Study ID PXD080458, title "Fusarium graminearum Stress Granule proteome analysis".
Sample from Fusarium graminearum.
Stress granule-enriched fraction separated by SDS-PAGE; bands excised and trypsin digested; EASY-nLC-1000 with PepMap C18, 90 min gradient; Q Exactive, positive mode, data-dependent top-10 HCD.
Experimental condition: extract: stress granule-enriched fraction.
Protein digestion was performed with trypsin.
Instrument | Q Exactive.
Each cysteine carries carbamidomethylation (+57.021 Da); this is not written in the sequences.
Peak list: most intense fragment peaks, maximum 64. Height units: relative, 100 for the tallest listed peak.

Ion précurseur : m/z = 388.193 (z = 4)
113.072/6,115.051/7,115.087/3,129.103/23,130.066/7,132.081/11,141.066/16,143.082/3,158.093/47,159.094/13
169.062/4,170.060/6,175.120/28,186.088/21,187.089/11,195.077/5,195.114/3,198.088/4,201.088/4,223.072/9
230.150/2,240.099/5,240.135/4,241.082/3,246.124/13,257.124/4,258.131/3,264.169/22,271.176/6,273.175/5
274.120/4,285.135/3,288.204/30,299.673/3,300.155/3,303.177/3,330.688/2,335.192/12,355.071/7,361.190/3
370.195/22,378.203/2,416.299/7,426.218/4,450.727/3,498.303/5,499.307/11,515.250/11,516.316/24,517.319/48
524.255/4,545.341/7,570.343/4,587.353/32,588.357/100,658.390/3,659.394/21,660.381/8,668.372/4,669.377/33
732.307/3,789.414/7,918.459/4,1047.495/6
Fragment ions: 175.12 (y1); 288.20 (y2); 416.30 (y3); 545.34 (y4); 273.18 (y4(2+)); 330.69 (y5(2+)); 789.41 (y6); 918.46 (y7); 1047.50 (y8); 524.26 (y8(2+)); 426.22 (y10(3+)); 274.12 (b2); 158.09 (y1-NH3); 271.18 (y2-NH3); 264.17 (y4-H2O(2+)); 450.73 (y7-H2O(2+)); 515.25 (y8-H2O(2+)); 246.12 (a2); 159.09 (W immonium)
Assignment: SWTKEEEDEKLR
Estimated probability: 0.99
Elemental formula: C66H104N18O25 | Theoretical neutral mass: 1548.7420 Da | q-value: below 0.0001 | Measured neutral mass: 1548.743 Da | Residues the ladder does not order: S1-W2, T3-K4
Another precursor seems to contribute: NAAEVLR (2+), giving 186.09 (b2); 257.12 (b3); 516.32 (y4); 587.35 (y5); 658.39 (y6)